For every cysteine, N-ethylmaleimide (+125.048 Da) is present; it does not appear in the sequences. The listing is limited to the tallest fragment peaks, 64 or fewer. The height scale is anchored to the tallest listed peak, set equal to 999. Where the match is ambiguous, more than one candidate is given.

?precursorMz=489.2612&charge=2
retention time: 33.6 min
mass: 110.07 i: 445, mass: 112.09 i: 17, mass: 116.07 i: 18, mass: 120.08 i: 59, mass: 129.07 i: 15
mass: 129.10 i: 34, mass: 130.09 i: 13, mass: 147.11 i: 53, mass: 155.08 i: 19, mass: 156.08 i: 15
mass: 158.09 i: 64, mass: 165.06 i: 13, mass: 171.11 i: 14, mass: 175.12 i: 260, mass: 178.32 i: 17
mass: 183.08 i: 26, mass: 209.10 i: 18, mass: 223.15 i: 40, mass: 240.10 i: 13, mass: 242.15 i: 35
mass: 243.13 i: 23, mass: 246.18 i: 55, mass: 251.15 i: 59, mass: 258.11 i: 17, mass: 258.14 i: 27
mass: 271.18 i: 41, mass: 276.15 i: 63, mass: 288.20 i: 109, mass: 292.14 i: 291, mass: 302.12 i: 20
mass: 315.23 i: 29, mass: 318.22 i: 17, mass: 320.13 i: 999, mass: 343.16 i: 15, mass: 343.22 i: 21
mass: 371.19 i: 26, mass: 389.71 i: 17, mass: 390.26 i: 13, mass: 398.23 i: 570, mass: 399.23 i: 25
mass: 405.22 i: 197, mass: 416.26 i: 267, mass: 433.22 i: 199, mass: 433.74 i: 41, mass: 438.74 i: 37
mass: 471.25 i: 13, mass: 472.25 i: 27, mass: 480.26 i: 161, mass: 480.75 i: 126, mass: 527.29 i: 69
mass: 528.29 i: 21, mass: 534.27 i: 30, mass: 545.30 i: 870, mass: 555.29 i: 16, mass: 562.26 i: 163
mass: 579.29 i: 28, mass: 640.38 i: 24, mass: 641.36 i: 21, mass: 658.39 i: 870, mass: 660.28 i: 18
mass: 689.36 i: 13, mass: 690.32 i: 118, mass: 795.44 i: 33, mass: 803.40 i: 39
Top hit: [Gln->pyro-Glu]-QAHLEQIR
Conf.: confident, 99%
Modifications: cyclisation to pyroglutamate on the N-terminus
Chemical formula: C42H68N14O13
Monoisotopic mass: 976.5090 Da
Explained intensity: 91%
Backbone bonds with an ion: 7 of 7
Measured neutral mass: 976.508 Da
Stretches of unproven order: none
Fragment matches: 110.07 imm(H), 112.09 imm(R-NH3), 155.08 a(2), 158.09 y(1)-NH3, 165.06 b(2)-H2O, 175.12 y(1), 183.08 b(2), 209.10 internal-AH, 223.15 internal-HL-CO, 240.10 internal-EQ-H2O, 242.15 internal-QI, 243.13 internal-LE, 251.15 internal-HL, 258.11 internal-EQ, 271.18 y(2)-NH3, 288.20 y(2), 292.14 a(3), 302.12 b(3)-H2O, 320.13 b(3), 371.19 internal-LEQ, 389.71 y(6)-NH3^2, 398.23 y(6)^2, 399.23 y(3)-NH3, 405.22 a(4), 416.26 y(3), 433.22 b(4), 433.74 y(7)^2, 480.26 precursor-H2O^2, 480.75 precursor-NH3^2, 527.29 y(4)-H2O, 534.27 a(5), 545.30 y(4), 562.26 b(5), 640.38 y(5)-H2O, 641.36 y(5)-NH3, 658.39 y(5), 690.32 b(6), 795.44 y(6), 803.40 b(7)

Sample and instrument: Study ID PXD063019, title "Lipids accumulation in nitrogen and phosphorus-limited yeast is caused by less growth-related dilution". The study covers Yarrowia lipolytica and Rhodotorula toruloides. Conditions of this sample: strain: IFO0880; material: cells; method: label-free data-dependent acquisition, Orbitrap Fusion Lumos. Proteins were cut into peptides with trypsin. The spectra were recorded with HCD fragmentation.